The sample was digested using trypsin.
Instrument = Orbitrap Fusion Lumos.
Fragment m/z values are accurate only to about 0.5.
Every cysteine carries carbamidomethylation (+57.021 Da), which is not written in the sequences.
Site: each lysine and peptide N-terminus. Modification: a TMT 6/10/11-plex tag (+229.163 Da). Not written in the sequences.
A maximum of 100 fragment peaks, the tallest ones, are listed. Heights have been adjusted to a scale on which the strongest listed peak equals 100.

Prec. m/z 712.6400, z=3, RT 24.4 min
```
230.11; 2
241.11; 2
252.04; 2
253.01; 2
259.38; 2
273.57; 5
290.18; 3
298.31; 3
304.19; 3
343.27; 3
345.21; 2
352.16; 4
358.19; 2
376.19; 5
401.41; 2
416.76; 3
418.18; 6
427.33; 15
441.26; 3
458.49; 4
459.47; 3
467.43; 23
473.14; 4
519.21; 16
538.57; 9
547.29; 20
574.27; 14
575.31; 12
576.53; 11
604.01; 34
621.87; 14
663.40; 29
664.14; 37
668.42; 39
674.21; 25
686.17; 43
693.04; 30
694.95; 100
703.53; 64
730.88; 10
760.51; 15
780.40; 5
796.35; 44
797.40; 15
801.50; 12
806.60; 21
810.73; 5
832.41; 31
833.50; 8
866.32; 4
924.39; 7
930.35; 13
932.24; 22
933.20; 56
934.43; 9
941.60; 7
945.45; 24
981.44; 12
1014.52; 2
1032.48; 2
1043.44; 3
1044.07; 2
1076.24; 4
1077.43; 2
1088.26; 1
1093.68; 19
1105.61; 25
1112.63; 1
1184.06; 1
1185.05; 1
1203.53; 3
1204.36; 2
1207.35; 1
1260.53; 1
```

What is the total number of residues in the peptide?
15 residues long.

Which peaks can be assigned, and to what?
ion	m/z
y2 +DR	290.18
y3 +Q	418.18
y4 +T	519.21
y6 +NY	796.35
y7 +H	933.20
y7++	467.43
y8++ +C	547.29
y9++ +L	604.01
y10++ +E	668.42
y12++ +FE	806.60
b2 +GA	358.19
b5 +S(+79.97)FE	801.50
b6 +E	930.35
b7 +L	1043.44
b8 +C	1203.53
b14++	981.44
b3-H3PO4	427.33
b4-H3PO4	574.27
b5-H3PO4	703.53
b6-H3PO4	832.41
b7-H3PO4	945.45
b7-H3PO4++	473.14
b8-H3PO4	1105.61
b9-H3PO4++	621.87
b11-H3PO4++	760.51
b12-H3PO4++	810.73
b14-H3PO4++	932.24
y6 iso1	797.40
b6-H3PO4 iso1	833.50
b8 iso1	1204.36

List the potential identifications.
GAS(+79.97)FEELCHNYTQDR, 99%

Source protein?
Unconventional myosin-XVIIIa (MYO18A, Q92614), residues 804 to 818.

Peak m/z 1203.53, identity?
The peak at m/z 1203.53 belongs to b8, i.e. the first 8 residues (GASFEELC), charge 1+.

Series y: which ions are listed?
y2, y3, y4, y6, y7, y8, y9, y10 and y12.